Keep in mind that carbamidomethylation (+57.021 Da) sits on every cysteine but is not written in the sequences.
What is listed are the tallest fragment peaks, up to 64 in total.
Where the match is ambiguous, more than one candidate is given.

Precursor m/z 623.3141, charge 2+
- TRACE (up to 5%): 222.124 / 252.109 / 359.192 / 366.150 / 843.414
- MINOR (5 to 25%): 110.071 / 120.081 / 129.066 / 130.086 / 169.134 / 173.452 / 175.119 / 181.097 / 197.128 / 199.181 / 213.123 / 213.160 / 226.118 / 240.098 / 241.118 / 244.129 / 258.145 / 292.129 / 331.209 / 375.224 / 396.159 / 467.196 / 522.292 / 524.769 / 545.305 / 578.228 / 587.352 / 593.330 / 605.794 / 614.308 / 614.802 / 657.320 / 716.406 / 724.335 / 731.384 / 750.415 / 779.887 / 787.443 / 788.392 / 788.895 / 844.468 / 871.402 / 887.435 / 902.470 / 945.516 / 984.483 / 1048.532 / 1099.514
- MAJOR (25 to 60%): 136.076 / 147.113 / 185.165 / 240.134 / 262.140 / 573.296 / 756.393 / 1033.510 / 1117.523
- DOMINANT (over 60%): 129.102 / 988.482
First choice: KETMYAFLDK (almost certain, 99%)
Mods: none | Precursor error: +2.0 ppm | Matched intensity: 59% | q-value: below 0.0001 | From protein: Large ribosomal subunit protein uL5 (rplE, A0AA86AQP0) | Residues: 93-102 | Protein's organism: Sulfurospirillum multivorans | Order taken from the database: none
Peak assignments: 120.081 = immonium F, 129.102 = y(1)-H2O, 130.086 = y(1)-NH3, 136.076 = immonium Y, 147.113 = y(1), 240.134 = b(2)-H2O, 241.118 = b(2)-NH3, 244.129 = y(2)-H2O, 258.145 = b(2), 262.140 = y(2), 359.192 = b(3), 366.150 = int(MYA), 375.224 = y(3), 396.159 = int(TMY), 467.196 = int(TMYA), 522.292 = y(4), 593.330 = y(5), 614.308 = precursor-H2O²⁺, 614.802 = precursor-NH3²⁺, 724.335 = b(6), 756.393 = y(6), 871.402 = b(7), 887.435 = y(7), 984.483 = b(8), 988.482 = y(8), 1099.514 = b(9), 1117.523 = y(9)
Likely interfering peptide: YQGGHNAGHTIWVDGVR/3 at m/z 622.97, with 175.119 = y(1), 292.129 = b(2), 331.209 = y(3), 545.305 = y(5), 731.384 = y(6), 844.468 = y(7), 945.516 = y(8)

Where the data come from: The study covers Sulfurospirillum multivorans and Sulfurospirillum cavolei NBRC 109482. Sample details: material: cells; extract: crude extract, short SDS gel cleanup. Cleaved with trypsin. MS2 spectra: HCD, acquired on Orbitrap Fusion.